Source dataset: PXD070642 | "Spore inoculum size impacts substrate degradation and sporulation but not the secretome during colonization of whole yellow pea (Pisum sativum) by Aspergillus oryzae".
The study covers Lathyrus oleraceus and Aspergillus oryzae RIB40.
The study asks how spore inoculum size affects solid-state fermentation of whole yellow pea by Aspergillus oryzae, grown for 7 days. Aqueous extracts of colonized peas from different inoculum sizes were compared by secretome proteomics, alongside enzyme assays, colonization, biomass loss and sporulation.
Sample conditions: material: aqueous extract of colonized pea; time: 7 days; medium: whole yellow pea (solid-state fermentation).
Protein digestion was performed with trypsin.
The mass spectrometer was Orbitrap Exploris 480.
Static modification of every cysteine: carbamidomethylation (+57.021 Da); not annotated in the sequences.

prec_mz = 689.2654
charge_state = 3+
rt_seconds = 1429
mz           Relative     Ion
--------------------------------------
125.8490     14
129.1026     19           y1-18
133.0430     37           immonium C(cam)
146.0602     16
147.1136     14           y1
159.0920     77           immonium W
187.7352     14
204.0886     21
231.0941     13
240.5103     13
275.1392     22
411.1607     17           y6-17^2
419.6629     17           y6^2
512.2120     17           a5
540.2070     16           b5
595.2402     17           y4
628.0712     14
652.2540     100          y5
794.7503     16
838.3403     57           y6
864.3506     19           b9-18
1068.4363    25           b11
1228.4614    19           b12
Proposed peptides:
  ASDEHPTGSEGCWGCCQK, probability 0.90
Mods: only the fixed ones | Elemental formula: C81H120N26O32S3 | Share of listed intensity explained: 76% | Source protein: AsorizinA (oeiA, A0A0H5BJN0) | Residues: 123-140 | Neutral mass: 2064.774 Da | Termini: one end was not made by the enzyme | Order not fixed by the main ion series: A1-H5, P6-G11, C15-Q17